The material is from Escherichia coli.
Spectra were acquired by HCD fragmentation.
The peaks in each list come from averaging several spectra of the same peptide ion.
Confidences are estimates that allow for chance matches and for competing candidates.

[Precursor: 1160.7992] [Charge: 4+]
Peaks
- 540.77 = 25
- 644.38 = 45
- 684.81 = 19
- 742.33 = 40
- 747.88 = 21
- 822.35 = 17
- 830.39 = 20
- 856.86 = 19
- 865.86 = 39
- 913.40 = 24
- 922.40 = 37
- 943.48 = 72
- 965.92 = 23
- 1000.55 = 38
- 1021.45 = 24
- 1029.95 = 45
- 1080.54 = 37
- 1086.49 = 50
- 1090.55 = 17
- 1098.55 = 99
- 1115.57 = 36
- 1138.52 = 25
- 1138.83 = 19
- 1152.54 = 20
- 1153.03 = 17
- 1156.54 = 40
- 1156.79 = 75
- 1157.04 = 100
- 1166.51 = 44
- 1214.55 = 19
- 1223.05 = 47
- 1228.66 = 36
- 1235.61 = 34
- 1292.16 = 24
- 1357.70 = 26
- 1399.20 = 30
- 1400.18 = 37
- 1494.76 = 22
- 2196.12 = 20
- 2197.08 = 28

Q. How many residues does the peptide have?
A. 39 residues in total.

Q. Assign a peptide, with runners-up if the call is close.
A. RIQSGGC[+57.0215]AIHC[+57.0215]QDC[+57.0215]SISQLC[+57.0215]IPFTLNEHELDQLDNIIER
Certainty: 0.99

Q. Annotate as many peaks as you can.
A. 540.77 -> b10++ | 644.38 -> y5 | 684.81 -> b12++ | 742.33 -> b13++ | 747.88 -> y12++ | 822.35 -> b14++ | 830.39 -> b8 | 856.86 -> b15-H2O++ | 865.86 -> b15++ | 913.40 -> b16-H2O++ | 922.40 -> b16++ | 943.48 -> b9 | 965.92 -> b17++ | 1000.55 -> y8 | 1029.95 -> b18++ | 1080.54 -> b10 | 1086.49 -> b19++ | 1098.55 -> y18++ | 1115.57 -> y9 | 1156.54 -> precursor-NH3++++ | 1156.79 -> precursor-NH3++++ isotope | 1157.04 -> precursor-NH3++++ 2nd isotope | 1166.51 -> b20++ | 1214.55 -> b21-NH3++ | 1223.05 -> b21++ | 1228.66 -> y10 | 1357.70 -> y11 | 1399.20 -> y23++ | 1494.76 -> y12 | 2196.12 -> y18

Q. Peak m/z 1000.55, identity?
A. m/z 1000.55 is due to y8, that is, the last 8 residues (QLDNIIER), charge 1+.

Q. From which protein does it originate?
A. Fumarate and nitrate reduction regulatory protein (fnr, P0A9E5), residues 10 to 48.

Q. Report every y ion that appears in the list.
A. y5, y8, y9, y10, y11, y12, y18 and y23.